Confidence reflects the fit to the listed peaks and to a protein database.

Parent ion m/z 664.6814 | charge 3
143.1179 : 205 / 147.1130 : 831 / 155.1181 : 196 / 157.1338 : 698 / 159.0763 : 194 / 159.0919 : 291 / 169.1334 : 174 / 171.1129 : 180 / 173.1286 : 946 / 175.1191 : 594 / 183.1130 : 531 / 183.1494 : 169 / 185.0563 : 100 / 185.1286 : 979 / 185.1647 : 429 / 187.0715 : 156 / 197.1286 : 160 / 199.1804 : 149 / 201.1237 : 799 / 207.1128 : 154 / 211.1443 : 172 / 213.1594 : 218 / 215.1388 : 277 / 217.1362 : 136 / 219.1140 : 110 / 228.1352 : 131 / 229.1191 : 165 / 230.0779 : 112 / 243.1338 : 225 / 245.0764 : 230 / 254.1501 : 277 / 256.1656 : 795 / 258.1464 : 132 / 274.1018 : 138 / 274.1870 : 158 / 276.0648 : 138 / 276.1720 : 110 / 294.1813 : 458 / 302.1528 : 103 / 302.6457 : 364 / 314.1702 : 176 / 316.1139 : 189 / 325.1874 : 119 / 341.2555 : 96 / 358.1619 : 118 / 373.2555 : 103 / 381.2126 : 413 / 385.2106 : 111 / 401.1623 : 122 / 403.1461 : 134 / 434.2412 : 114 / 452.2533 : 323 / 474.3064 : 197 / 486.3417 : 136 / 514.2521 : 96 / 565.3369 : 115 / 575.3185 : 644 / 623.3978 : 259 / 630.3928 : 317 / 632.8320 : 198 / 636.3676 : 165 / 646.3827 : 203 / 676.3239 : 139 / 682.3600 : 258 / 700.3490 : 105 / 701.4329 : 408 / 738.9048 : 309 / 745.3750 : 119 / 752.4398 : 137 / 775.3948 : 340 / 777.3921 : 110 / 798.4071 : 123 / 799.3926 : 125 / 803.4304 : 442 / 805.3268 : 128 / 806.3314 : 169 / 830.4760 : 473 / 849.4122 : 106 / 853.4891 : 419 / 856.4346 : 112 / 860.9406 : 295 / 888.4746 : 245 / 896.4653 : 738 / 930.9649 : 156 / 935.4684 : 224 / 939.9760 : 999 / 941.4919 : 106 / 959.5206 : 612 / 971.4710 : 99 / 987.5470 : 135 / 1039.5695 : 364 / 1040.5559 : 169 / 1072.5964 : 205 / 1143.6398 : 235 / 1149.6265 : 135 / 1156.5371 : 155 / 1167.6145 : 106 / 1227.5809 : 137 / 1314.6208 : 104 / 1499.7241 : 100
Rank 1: LSADELVDEREVALASFK
Assignment confidence: almost certain
Runners-up: -
Modified residues: none; Chemical formula: C87H142N22O31; Monoisotopic mass: 1991.0211 Da; Mass error: +0.6 ppm; Matched intensity: 41%; Source protein: Malate dehydrogenase, cytoplasmic (EmuJ_000417100, A0A068Y451); Neutral mass: 1991.022 Da; Order taken from the database: E9-V12
Peaks accounted for: y1 +K = 147.1130 | y2 +F = 294.1813 | y3 +S = 381.2126 | y4 +A = 452.2533 | y5 +L = 565.3369 | y6 +A = 636.3676 | y10 = 1149.6265 | y10(2+) = 575.3185 | y11(2+) +D = 632.8320 | y12(2+) +V = 682.3600 | y13(2+) +L = 738.9048 | y14(2+) +E = 803.4304 | y15(2+) +D = 860.9406 | y16(2+) +A = 896.4653 | y17(2+) +S = 939.9760 | b2 +LS = 201.1237 | y2-H2O = 276.1720 | y4-H2O = 434.2412 | y17-H2O(2+) = 930.9649 | b2-H2O = 183.1130 | b3-H2O = 254.1501 | a2 = 173.1286 | int. ALA = 256.1656 | int. SAD = 274.1018 | int. ADE = 316.1139 | int. DEL = 358.1619 | int. SADE = 403.1461

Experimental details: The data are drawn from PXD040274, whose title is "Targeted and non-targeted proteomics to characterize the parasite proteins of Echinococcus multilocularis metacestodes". Sample organism: Echinococcus multilocularis. Proteins were digested with trypsin. Fragmentation was done with HCD.